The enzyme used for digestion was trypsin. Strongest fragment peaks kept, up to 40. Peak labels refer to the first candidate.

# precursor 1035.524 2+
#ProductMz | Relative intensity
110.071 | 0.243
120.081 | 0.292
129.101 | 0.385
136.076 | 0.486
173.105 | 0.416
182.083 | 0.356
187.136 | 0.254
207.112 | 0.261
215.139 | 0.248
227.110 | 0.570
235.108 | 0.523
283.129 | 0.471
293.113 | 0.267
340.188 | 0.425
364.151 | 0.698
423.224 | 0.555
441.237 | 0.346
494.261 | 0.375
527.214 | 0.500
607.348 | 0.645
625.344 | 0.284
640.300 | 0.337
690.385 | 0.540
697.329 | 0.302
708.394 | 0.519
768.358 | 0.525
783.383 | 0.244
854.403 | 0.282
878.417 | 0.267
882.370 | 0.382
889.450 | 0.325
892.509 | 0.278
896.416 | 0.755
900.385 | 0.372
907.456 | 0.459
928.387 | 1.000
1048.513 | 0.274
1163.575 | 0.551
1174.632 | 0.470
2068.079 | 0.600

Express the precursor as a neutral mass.
2069.033 Da, which is the difference m/z − 1.00728 multiplied by 2.

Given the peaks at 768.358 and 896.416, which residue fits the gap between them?
The residue mass of glutamine (Q) is 128.059, which matches the gap of 128.058.

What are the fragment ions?
| m/z | ion |
|---|---|
| 896.416 | b8 |
| 364.151 | b3 |
| 607.348 | int PGLPEI |
| 1163.575 | b11 |
| 768.358 | b7 |
| 235.108 | b2 |
| 527.214 | b4 |
| 136.076 | imm(Y) |
| 283.129 | y2 |
| 1174.632 | y11 |
| 340.188 | int LPE |
| 494.261 | int PGLPE |
| 182.083 | y1 |
| 441.237 | int PEIT |
| 640.300 | b5 |
| 207.112 | a2 |

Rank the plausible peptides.
- AYEYLGAQPGLPEITLATY: 0.99

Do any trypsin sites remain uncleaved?
No site was missed.

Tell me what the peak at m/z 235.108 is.
The ion at m/z 235.108 is b2, corresponding to the first 2 residues (AY), charge 1+.

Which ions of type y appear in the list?
y1, y2 and y11.